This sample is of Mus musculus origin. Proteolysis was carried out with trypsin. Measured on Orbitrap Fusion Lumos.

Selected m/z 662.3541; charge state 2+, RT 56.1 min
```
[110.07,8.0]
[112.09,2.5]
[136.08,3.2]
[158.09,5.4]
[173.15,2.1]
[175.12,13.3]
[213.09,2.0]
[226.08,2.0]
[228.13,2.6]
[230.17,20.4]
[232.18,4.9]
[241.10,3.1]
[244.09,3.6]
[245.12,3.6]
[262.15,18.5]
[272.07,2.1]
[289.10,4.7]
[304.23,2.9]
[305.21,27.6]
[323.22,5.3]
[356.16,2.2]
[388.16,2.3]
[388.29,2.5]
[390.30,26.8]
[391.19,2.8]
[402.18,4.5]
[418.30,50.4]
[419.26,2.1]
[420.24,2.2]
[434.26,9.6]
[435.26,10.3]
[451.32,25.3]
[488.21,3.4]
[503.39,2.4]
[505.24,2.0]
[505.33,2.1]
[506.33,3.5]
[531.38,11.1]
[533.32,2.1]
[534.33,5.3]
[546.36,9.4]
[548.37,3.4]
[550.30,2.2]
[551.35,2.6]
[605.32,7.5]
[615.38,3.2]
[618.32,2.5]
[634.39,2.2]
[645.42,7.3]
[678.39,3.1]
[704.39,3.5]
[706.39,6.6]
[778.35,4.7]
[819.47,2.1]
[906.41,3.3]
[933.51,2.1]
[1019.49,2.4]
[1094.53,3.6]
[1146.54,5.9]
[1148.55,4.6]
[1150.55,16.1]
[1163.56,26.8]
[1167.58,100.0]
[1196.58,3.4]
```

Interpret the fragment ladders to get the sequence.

The precursor, m/z 662.3541 with charge state 2+, has neutral mass 1322.694 Da.

For the y series, read from the C-terminus and start from water plus a proton (19.018):
y1 175.12: +156.10 = R
y2 262.15: +87.03 = S
y3 391.19: +129.04 = E
y4 505.24: +114.05 = N
y5 618.32: +113.08 = L/I
y6 778.35: +160.03 = C(+57.02)
y7 906.41: +128.06 = Q
Remaining mass between the last y ion and MH+: 417.29 = L/I with the terminal +304.21

b ions: N-terminus first, starting mass one proton (1.007):
b1 418.30: +417.29 = L/I with the terminal +304.21
b2 546.36: +128.06 = Q
b3 706.39: +160.03 = C(+57.02)
b4 819.47: +113.08 = L/I
b5 933.51: +114.04 = N
What remains between the final b ion and the whole peptide (MH+, less water)? 372.18 = a gap of unknown composition

Peptide: [+304.2071]-LQC[+57.0215]LNESR | calculated mass: 1322.694 Da. The ladders do not distinguish L from I.

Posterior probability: 0.99
Peak assignments: 112.09 is immonium R-NH3, 158.09 is y1-NH3, 175.12 is y1, 245.12 is y2-NH3, 262.15 is y2, 305.21 is whole tag, 388.16 is C[+57.0215]LN internal, 390.30 is a1, 391.19 is y3, 402.18 is QC[+57.0215]L internal, 418.30 is b1, 488.21 is y4-NH3, 505.24 is y4, 546.36 is b2, 618.32 is y5, 678.39 is a3, 706.39 is b3, 778.35 is y6, 819.47 is b4, 906.41 is y7, 933.51 is b5